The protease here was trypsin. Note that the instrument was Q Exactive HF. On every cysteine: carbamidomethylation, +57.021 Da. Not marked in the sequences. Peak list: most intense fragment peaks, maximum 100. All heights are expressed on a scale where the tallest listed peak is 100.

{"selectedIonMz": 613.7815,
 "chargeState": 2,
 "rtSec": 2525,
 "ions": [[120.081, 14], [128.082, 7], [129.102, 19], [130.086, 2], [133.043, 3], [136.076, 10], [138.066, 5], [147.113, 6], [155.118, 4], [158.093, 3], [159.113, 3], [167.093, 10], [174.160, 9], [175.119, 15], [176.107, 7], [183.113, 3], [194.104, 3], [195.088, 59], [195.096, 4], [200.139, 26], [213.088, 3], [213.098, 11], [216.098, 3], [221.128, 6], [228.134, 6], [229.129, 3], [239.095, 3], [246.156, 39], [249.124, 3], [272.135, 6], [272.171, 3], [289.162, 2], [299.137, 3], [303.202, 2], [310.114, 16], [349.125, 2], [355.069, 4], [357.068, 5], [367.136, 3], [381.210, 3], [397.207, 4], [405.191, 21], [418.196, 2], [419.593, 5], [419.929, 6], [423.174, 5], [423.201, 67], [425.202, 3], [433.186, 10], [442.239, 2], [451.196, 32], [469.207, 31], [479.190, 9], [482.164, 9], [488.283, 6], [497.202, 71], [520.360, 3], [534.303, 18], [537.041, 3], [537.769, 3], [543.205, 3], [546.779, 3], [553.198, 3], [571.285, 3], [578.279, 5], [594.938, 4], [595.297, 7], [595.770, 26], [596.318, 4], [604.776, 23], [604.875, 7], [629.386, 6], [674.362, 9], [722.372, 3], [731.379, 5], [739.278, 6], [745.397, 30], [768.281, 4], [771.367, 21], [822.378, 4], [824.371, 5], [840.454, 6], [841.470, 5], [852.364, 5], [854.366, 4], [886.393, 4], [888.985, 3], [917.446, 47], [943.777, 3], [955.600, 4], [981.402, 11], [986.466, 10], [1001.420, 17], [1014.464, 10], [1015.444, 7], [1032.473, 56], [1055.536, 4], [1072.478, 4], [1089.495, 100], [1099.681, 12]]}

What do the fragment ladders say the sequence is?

Precursor neutral mass is 1225.548 Da (m/z 613.7815, charge state 2+).

Reading the y ions from the C-terminus, with water plus a proton (19.018) as the start:
y1 175.119: +156.101 = R
y2 246.156: +71.037 = A
y4 488.283: +242.127 = maybe E + L/I, or K + N; order not shown
y5 674.362: +186.079 = W
y6 745.397: +71.035 = A
y8 917.446: +172.049 = maybe D + G; order not shown
y9 1032.473: +115.027 = a mass that would fit D
y10 1089.495: +57.022 = G
Step from the last y ion to MH+: 137.06 = H

b series from the N-terminal end, starting value H+ (1.007):
b2 195.088: +194.081 = maybe G + H; order not shown
b3 310.114: +115.026 = a mass that would fit D
b4 367.136: +57.022 = G
b5 482.164: +115.028 = D
b6 553.198: +71.034 = A
b7 739.278: +186.080 = W
b8 852.364: +113.086 = L/I
b9 981.402: +129.038 = E
Step from the final b ion to the whole peptide (MH+ - H2O): 227.14 = maybe A + R, or L/I + N, or Q + V; order not shown

Together the steps give HG[gap 115.026]GDAWLEAR, with each open stretch written as its mass. Each L may be isoleucine.

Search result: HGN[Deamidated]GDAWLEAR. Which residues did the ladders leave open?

115.026 = N[Deamidated] (calculated 115.027)
Peptide mass: 1225.548 Da (calculated).

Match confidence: very strong
Annotation: 158.09 = y1-NH3, 167.09 = a2, 175.12 = y1, 195.09 = b2, 229.13 = y2-NH3, 246.16 = y2, 310.11 = b3, 349.13 = b4-H2O, 367.14 = b4, 482.16 = b5, 488.28 = y4, 553.20 = b6, 604.78 = parent-H2O++, 674.36 = y5, 739.28 = b7, 745.40 = y6, 824.37 = a8, 852.36 = b8, 917.45 = y8, 981.40 = b9, 1014.46 = y9-H2O, 1015.44 = y9-NH3, 1032.47 = y9, 1072.48 = y10-NH3, 1089.50 = y10